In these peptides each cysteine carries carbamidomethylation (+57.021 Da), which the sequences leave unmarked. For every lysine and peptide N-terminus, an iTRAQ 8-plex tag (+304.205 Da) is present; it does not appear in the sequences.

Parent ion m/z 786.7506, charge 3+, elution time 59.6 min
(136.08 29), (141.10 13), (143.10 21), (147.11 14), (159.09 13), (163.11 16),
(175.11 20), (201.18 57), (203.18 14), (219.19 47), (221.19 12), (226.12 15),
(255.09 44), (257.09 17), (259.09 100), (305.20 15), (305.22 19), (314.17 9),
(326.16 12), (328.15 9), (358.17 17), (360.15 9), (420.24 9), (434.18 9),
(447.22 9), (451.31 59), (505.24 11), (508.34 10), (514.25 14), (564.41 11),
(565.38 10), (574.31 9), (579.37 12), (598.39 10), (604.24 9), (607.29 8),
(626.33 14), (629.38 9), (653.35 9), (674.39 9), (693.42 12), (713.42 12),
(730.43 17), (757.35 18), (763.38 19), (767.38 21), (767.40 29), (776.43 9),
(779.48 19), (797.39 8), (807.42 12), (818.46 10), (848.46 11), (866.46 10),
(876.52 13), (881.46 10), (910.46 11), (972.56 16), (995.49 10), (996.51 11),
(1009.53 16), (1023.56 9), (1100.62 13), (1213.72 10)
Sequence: DLDDFVEAALM[Oxidation]FYGK (0.50); or DLDDFVQAALM[Oxidation]FYGK via the M+1 peak (0.40)
Precursor neutral mass: 2357.230 Da
Peak assignments for the leading candidate:
451.31,y1+
136.08,imm. Y
763.38,b4+
305.22,cleaved tag
1009.53,b6+
910.46,b5+
818.46,y4+
508.34,y2+
420.24,b1+

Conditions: Sample origin: Arachis hypogaea. The sample: run type: fraction series; material: shell; extract: high-pH reversed-phase peptide fraction; itraq channels: mixed treatment conditions. For digestion, trypsin was used. The experiment used TripleTOF 5600 as its mass spectrometer.